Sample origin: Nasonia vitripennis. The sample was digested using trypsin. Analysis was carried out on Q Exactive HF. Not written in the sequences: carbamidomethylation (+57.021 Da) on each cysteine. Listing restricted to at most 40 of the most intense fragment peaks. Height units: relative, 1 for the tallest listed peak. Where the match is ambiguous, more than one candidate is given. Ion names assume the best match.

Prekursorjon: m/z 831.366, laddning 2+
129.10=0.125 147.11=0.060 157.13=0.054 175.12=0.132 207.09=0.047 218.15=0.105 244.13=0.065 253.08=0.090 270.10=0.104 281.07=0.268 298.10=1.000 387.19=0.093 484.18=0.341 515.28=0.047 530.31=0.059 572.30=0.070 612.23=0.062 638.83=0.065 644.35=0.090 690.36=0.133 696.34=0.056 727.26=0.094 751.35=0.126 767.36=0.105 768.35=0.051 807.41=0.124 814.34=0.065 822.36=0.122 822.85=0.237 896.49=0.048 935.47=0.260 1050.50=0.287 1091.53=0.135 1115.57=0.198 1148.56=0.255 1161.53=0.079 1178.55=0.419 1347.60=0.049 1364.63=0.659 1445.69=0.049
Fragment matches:
ion	m/z
y1	175.12
y4	530.31
y5	644.35
y6	807.41
y7	935.47
y8	1050.50
y9	1178.55
y10	1364.63
y11 2+	751.35
b2	298.10
b3	484.18
b4	612.23
b5	727.26
y9-NH3	1161.53
y10-NH3	1347.60
a2	270.10
p-H2O 2+	822.36
p-NH3 2+	822.85
Sequence: CHWQDQYNNQIR
How sure: 99%
Elemental formula: C70H100N24O22S; Share of listed intensity explained: 66%; Source protein: E1 ubiquitin-activating enzyme (A0A7M7T829); Protein positions: 708-719; Species: Nasonia vitripennis
Another precursor seems to contribute: TGLDKGPQVGYEAEAK (2+), giving y1 147.11, y2 218.15, b4 387.19, b5 515.28, b6 572.30, y7 767.36, b9 896.49, y10 1091.53, y11 1148.56, b14 1445.69